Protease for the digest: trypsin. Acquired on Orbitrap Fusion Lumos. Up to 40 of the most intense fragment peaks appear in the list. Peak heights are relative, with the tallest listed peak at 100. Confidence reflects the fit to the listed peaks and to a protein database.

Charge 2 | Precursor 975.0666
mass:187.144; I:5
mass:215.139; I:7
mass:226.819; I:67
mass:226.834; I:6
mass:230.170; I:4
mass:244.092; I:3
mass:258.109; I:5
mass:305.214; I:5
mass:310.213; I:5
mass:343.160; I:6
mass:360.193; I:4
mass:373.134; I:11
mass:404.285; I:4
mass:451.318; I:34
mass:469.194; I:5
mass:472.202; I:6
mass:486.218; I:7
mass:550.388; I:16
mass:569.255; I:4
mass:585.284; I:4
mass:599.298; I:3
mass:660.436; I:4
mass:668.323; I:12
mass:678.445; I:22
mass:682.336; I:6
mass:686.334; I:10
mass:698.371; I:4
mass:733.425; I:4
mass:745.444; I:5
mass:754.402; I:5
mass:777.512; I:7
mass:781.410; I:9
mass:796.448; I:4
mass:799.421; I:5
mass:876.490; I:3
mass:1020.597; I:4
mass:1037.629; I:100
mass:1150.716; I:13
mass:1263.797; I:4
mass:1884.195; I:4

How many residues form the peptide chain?
14 residues.

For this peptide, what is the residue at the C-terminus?
Lysine, i.e. K.

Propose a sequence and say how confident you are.
- TIVDQELLPYVQVK[TMTpro] [high]

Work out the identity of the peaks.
{"451.318": "y1+", "550.388": "y2+", "678.445": "y3+", "777.512": "y4+", "1037.629": "y6+", "1150.716": "y7+", "1263.797": "y8+", "215.139": "b2+", "686.334": "b6+", "799.421": "b7+", "660.436": "y3-H2O+", "1020.597": "y6-NH3+", "668.323": "b6-H2O+", "781.410": "b7-H2O+", "187.144": "a2+", "244.092": "DQ internal", "258.109": "QE internal", "343.160": "VDQ internal", "360.193": "PYV internal", "373.134": "DQE internal", "472.202": "VDQE internal", "486.218": "DQEL internal", "305.214": "cleaved tag"}